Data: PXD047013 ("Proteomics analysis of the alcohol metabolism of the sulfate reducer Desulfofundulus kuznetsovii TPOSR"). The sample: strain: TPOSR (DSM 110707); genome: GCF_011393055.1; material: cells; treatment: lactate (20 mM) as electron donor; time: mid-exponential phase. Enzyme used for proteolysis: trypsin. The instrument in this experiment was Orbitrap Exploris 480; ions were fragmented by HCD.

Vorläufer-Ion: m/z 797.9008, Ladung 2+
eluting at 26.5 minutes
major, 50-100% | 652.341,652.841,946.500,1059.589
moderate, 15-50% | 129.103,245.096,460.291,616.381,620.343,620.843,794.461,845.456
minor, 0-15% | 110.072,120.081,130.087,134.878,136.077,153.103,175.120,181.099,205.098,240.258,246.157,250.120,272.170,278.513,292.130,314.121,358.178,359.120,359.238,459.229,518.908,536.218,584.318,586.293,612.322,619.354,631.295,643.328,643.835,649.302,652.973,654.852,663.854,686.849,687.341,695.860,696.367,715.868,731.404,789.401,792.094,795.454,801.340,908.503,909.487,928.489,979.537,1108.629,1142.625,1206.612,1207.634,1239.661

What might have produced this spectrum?
FGSPM(+15.99)ITNDGVTIAR
P(correct): 99%

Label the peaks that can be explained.
ion	m/z
Imm-F	120.081
y1	175.120
b2	205.098
int. PM(+15.99)	245.096
y2	246.157
b3	292.130
int. PM(+15.99)I	358.178
y3	359.238
int. PM(+15.99)IT	459.229
y4	460.291
b5	536.218
y6	616.381
y12-64^2	620.343
y12-64^2+i	620.843
b6-18	631.295
y12-18^2	643.328
y12-17^2	643.835
b6	649.302
y12^2	652.341
y12^2+i	652.841
y13-64^2	663.854
y13-18^2	686.849
y13-17^2	687.341
y13^2	695.860
y7	731.404
y8	845.456
y9-18	928.489
y9	946.500
y10	1059.589
y11-64	1142.625
y11	1206.612

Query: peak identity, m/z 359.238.
m/z 359.238 corresponds to y3, i.e. the last 3 residues (IAR), charge 1+.

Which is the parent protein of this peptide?
Chaperonin GroEL (groL, A0A6N7INE3, Desulfofundulus thermobenzoicus), residues 44 to 58; number of other genes with the same peptide: 1.